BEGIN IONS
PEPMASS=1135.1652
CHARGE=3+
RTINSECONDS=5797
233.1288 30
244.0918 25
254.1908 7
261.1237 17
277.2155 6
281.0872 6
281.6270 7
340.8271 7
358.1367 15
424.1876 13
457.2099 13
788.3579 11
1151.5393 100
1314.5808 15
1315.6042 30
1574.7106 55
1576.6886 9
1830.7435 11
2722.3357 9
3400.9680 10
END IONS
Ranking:
1. NENVSNPMQHYDLSEAPYYPDDLQSYWK | tentative, 60%
Ion assignments:
internal PY-28 233.1288
b2 244.0918
internal PY 261.1237
b3 358.1367
internal PYY 424.1876
b4 457.2099
y9 1151.5393
y10 1314.5808
y12 1574.7106

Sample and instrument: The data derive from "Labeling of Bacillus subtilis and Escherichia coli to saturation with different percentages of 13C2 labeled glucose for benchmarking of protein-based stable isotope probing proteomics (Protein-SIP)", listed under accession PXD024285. Species listed for the study: Escherichia coli and Bacillus subtilis subsp. subtilis 6051-HGW. Benchmark for protein-based stable isotope probing: Escherichia coli and Bacillus subtilis pure cultures were grown to saturation labeling with glucose in which 0 to 10% was replaced by single-carbon labeled 13C2 glucose (eight levels, triplicate cultures). Proteomes were measured to test algorithms estimating 13C content of peptides. The peptides come from proteins digested with trypsin. Instrument: Q Exactive Plus; fragmentation: HCD.